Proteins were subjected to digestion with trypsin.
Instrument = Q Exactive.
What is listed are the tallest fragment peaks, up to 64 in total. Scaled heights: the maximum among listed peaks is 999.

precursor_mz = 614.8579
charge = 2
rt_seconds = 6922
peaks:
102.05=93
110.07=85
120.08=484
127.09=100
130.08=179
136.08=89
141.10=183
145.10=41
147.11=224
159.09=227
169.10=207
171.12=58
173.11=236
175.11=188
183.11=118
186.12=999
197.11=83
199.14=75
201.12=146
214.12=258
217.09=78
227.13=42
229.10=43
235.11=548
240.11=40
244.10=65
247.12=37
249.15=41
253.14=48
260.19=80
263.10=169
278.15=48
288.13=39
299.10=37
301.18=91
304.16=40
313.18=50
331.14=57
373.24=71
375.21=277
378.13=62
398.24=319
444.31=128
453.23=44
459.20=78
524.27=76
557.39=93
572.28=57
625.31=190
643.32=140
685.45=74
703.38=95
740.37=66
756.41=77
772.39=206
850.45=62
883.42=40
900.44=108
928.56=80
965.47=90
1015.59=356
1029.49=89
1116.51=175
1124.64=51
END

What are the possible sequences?
NVSGWQIAIIK, 98%

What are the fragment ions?
y2 260.19
y5 557.39
y6 685.45
y8 928.56
y9 1015.59
b2 214.12
a2 186.12
int SGW 331.14
int SGWQ 459.20
imm W 159.09
Likely co-fragmented peptide: DFDFSQLPMK (2+), giving b2 263.10, y2 278.15, y3 375.21, b3 378.13, y7 850.45, y8 965.47